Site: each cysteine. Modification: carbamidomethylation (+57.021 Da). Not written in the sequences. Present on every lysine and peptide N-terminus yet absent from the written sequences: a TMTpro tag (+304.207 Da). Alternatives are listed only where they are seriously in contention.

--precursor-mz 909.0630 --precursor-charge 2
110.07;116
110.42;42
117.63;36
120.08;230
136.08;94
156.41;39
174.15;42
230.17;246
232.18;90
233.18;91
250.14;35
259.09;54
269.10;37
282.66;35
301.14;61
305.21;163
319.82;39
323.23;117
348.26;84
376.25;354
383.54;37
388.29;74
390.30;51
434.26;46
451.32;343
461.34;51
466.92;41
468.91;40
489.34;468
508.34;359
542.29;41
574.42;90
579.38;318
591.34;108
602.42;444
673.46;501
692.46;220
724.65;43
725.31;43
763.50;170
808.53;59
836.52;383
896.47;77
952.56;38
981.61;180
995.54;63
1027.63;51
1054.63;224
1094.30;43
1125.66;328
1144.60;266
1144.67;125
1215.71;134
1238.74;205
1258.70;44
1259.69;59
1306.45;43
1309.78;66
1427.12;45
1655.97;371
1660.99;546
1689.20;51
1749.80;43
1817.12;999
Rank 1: ALLAYAFALAGK - 99%
Modified residues: only the fixed ones
Molecular formula: C75[13C]14H143N15[15N]4O20
Monoisotopic mass: 1816.1108 Da
Bond coverage: 10 of 11
Taxon: Python bivittatus
Measured neutral mass: 1816.111 Da
Fragment ions: 451.32 [y1]; 508.34 [y2]; 579.38 [y3]; 692.46 [y4]; 763.50 [y5]; 981.61 [y7]; 1144.67 [y8]; 1215.71 [y9]; 376.25 [b1]; 489.34 [b2]; 602.42 [b3]; 673.46 [b4]; 836.52 [b5]; 1054.63 [b7]; 1125.66 [b8]; 1238.74 [b9]; 1309.78 [b10]; 348.26 [a1]; 461.34 [a2]; 574.42 [a3]; 808.53 [a5]; 1817.12 [prec]; 120.08 [Imm-F]; 136.08 [Imm-Y]; 305.21 [whole tag]

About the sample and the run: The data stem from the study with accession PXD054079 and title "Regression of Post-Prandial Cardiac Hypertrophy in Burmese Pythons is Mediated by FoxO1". Species sampled: Python bivittatus. Experimental condition: material: heart ventricle tissue; mixed: pooled feeding timepoints (TMT multiplex). The enzyme used for digestion was trypsin. MS instrument: Q Exactive HF-X. Processing: isotope clusters collapsed and converted to charge 1; other peaks left as measured.